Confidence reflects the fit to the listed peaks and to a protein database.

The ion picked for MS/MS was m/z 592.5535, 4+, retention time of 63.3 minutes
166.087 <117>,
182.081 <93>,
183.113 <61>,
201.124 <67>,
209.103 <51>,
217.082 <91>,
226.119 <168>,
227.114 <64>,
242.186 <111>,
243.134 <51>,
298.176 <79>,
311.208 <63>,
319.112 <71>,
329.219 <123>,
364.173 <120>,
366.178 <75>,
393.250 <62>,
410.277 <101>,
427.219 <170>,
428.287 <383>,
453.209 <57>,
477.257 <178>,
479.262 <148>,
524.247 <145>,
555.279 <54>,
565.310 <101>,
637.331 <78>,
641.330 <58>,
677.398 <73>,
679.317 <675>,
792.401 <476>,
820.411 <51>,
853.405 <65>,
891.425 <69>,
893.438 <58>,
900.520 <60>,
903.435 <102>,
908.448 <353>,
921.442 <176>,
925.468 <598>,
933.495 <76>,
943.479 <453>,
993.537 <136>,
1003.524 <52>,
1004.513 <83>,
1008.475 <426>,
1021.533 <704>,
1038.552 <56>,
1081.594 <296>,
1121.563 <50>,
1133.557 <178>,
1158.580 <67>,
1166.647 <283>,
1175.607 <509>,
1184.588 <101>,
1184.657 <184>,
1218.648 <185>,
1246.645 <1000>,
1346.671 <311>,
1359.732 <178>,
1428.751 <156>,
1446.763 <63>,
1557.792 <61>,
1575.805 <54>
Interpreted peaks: b2-NH3 (183.113), int(LS) (201.124), y2-H2O (209.103), int(SE) (217.082), int(PGA) (226.119), y2 (227.114), int(EL) (243.134), y3 (364.173), int(VEH) (366.178), int(SDLH) (453.209), y4 (477.257), int(VEHL) (479.262), int(PGALSE) (555.279), b5 (565.310), y6 (679.317), y7 (792.401), b8-NH3 (891.425), y8-H2O (903.435), b8 (908.448), y8 (921.442), a9 (993.537), b9-H2O (1003.524), b9-NH3 (1004.513), y9 (1008.475), b9 (1021.533), y10 (1121.563), b11-NH3 (1158.580), b11 (1175.607), a12 (1218.648), b12 (1246.645), y13 (1346.671), b13 (1359.732), b14-H2O (1428.751), b14 (1446.763), b15-H2O (1557.792), b15 (1575.805)
Top candidate: KAVEHLDDLPGALSELSDLHAH, 99%
Modifications: none; Elemental formula: C103H163N29O35; Monoisotopic mass: 2366.1866 Da; Explained intensity: 63%; Bond coverage: 12 of 21; Protein: Hemoglobin subunit alpha (HBA, P01966); Species: Bos taurus; Order not shown by the fragments: K1-H5, L6-D8, P10-G11, S17-D18, A21-H22

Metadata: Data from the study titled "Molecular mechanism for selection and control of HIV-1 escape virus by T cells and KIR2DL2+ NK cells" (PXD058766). Species listed for the study: Homo sapiens and Human immunodeficiency virus 1. The sample: strain: CD4.221-C*12:02; material: B lymphoblastoid cells; treatment: HIV-1 NL4-3 PolV472A infection; genotype: virus Pol V472A mutant; time: 3 days post infection; extract: HLA class I peptides (W6/32 immunoprecipitation); fraction: even fraction pool. No protease was added before measurement. Spectrometer: Q Exactive HF.